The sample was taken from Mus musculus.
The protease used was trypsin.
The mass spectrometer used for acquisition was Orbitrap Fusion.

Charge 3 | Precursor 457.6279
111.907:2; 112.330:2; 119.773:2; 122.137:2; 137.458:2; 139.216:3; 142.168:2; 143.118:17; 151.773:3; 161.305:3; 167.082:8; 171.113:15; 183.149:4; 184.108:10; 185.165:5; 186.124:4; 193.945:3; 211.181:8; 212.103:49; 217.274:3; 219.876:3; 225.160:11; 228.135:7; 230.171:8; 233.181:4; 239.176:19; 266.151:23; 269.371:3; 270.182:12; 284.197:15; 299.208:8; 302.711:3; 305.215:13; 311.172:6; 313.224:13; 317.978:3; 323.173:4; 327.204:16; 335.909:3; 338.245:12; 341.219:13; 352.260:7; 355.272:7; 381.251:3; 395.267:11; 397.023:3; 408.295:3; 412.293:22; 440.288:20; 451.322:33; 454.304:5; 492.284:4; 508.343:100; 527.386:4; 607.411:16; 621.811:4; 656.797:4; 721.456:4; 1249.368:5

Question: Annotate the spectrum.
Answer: 451.322 [y(1)], 508.343 [y(2)], 607.411 [y(3)], 721.456 [y(4)], 171.113 [b(2)], 284.197 [b(3)], 440.288 [b(5)], 143.118 [a(2)], 412.293 [a(5)], 270.182 [internal GIV], 311.172 [internal PNV], 327.204 [internal GIVG], 305.215 [intact tag]

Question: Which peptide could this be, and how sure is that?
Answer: IGIVGLPNVGK(tmtpro)
Reliability: confident, 99%

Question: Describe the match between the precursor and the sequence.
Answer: theoretical_mz=457.6279; error=+0.1 ppm.

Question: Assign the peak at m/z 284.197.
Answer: The peak at m/z 284.197 is b(3): the first 3 residues (IGI), charge 1+.